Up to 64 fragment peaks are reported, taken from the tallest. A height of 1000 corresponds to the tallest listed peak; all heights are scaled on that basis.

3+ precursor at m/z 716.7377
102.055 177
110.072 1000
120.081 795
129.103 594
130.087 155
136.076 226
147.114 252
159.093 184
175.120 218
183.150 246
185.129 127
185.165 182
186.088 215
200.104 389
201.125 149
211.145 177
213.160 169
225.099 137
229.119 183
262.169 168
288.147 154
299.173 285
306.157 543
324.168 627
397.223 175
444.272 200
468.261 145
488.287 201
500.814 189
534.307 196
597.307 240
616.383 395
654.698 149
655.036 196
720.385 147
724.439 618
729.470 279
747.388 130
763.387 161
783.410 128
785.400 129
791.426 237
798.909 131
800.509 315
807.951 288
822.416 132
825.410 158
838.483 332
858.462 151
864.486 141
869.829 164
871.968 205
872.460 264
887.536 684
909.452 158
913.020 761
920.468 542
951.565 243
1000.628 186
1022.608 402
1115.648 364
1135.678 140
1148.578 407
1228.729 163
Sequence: VSHPIWAEIDLSAIKNNIK (prob. 99%)
Error: +8.1 ppm; Explained intensity: 63%; Backbone bonds with an ion: 15 of 18; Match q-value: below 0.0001; Protein: Alanine racemase (alr, Q6LX41); Location: 2-20; Species: Methanococcus maripaludis; Precursor neutral mass: 2147.191 Da; Order taken from the database: V1-S2, N16-I18
Assignments:
102.06 → Imm-E
110.07 → Imm-H
129.10 → y1-18
130.09 → y1-17
147.11 → y1
159.09 → Imm-W
183.15 → PI-28 internal
185.13 → AI internal
201.13 → LS internal
211.15 → PI internal
225.10 → SH internal
229.12 → ID internal
306.16 → b3-18
324.17 → b3
397.22 → PIW internal
444.27 → y8^2+
468.26 → PIWA internal
488.29 → y4
500.81 → y9^2+
534.31 → b5
597.31 → PIWAE internal
616.38 → y5
654.70 → y17^3+
655.04 → y17^3+ 13C
720.39 → b6
729.47 → y6
791.43 → b7
800.51 → y7
807.95 → y14^2+
864.49 → y15^2+
887.54 → y8
913.02 → y16^2+
920.47 → b8
1000.63 → y9
1115.65 → y10
1148.58 → b10
1228.73 → y11

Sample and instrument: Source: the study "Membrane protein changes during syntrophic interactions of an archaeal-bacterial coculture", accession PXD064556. The study covers Nitratidesulfovibrio vulgaris str. Hildenborough and Methanococcus maripaludis S2. Recorded for this sample: material: whole cells; medium: CCMA medium, anaerobic, 37 °C; time: stationary phase. The protein sample was treated with trypsin for digestion. The peptide ions were fragmented by HCD; the mass spectrometer was Orbitrap Exploris 480.